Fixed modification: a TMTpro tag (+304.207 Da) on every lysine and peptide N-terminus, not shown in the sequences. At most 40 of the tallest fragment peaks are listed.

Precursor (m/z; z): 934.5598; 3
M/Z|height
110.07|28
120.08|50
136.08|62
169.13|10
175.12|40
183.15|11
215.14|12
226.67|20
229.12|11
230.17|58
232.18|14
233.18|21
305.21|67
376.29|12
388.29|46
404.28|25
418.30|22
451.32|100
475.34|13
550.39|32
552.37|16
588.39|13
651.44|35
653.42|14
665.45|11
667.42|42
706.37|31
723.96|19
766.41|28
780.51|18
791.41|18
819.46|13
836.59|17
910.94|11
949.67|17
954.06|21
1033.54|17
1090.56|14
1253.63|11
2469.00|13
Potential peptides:
1. VKIPEGTILTMDMLTVK (0.99)
Elemental formula: C108[13C]21H224N22[15N]6O34S2 | Bond coverage: 11 of 16 | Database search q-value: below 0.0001 | Protein's organism: Homo sapiens | Precursor neutral mass: 2800.658 Da
What each peak is: [(305.21, "whole tag"), (376.29, "a_1"), (404.28, "b_1"), (451.32, "y_1"), (475.34, "b_3++"), (550.39, "y_2"), (588.39, "b_5++"), (651.44, "y_3"), (667.42, "b_7++"), (723.96, "b_8++"), (780.51, "b_9++"), (836.59, "b_2"), (949.67, "b_3"), (954.06, "b_12++")]

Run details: Sample species: Homo sapiens. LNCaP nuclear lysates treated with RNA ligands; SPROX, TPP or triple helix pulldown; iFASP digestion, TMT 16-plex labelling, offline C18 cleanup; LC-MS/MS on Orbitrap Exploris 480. Sample conditions: strain: LNCaP; material: nuclear lysate. Enzymatic digestion was performed using trypsin. The instrument was Orbitrap Exploris 480, and the fragmentation method was HCD.